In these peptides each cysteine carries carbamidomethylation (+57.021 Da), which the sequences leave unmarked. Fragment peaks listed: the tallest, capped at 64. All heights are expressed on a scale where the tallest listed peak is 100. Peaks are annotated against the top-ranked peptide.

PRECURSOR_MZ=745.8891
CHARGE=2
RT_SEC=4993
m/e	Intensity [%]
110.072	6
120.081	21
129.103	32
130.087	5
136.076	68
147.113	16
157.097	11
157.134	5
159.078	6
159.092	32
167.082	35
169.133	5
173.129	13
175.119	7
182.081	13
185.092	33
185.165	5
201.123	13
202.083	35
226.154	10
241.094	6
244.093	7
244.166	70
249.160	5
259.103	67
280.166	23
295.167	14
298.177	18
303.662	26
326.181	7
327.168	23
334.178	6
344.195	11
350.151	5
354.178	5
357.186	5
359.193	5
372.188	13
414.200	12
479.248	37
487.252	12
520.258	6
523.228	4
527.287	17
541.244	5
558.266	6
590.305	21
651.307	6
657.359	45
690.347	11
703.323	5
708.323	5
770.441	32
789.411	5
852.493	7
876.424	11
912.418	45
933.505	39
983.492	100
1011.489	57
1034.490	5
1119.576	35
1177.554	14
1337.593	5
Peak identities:
147.113 y1
244.166 y2
359.193 y3
487.252 y4
657.359 y6
770.441 y7
933.505 y8
1119.576 y9
202.083 b2
259.103 b3
372.188 b4
558.266 b5
129.103 y1-H2O
130.087 y1-NH3
226.154 y2-H2O
241.094 b3-H2O
354.178 b4-H2O
541.244 b5-NH3
703.323 b6-H2O
344.195 a4
244.093 int. QD
334.178 int. YIG
350.151 int. WY
414.200 int. GIQD
520.258 int. GLWY
136.076 Y immonium
159.092 W immonium
Suggested sequence: SNGLWYIGIQDPK [0.99]
Modifications: none; Precursor mass error: +4.8 ppm; Bonds covered: 10 of 12; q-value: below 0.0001

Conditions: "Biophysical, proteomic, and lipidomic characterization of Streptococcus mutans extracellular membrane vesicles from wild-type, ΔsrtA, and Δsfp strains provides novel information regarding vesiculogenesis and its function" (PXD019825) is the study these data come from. The sample was obtained from Streptococcus mutans serotype C. Conditions of this sample: material: cytoplasmic membrane; medium: Terleckyj defined medium; genotype: wild type. Digested with trypsin. Mass spectrometer: Q Exactive HF.